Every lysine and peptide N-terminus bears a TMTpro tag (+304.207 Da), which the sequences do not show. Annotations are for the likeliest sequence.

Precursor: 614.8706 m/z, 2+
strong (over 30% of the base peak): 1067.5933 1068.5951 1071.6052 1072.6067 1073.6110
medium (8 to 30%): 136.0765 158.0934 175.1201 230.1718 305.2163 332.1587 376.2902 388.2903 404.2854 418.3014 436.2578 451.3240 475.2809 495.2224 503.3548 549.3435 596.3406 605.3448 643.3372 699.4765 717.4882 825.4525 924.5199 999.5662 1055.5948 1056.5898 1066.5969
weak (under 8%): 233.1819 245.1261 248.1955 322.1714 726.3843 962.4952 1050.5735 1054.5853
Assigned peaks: {"y1 +R": 175.12, "y6": 726.38, "y7 +V": 825.45, "b1 +V": 404.29, "b2 +V": 503.35, "b4 +IT": 717.49, "y1-NH3": 158.09, "y2-NH3": 245.13, "y3-NH3": 332.16, "y4-NH3": 495.22, "b4-H2O": 699.48, "a1": 376.29, "immonium Y": 136.08, "intact tag": 305.22}
Candidate sequences:
  VVITYSSR [0.99]
Error: +9.7 ppm
Share of listed intensity explained: 27%
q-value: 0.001
Residues the ladder does not order: I3-T4, Y5-S7

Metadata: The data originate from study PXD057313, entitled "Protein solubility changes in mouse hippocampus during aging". organism=Mus musculus. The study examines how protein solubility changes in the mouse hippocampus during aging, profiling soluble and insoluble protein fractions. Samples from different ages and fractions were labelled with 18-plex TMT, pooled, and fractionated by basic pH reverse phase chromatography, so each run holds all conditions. Sample conditions: run type: fraction series; material: hippocampus; fraction: 6. The proteins had been digested by trypsin. Acquired on Orbitrap Exploris 480 with HCD.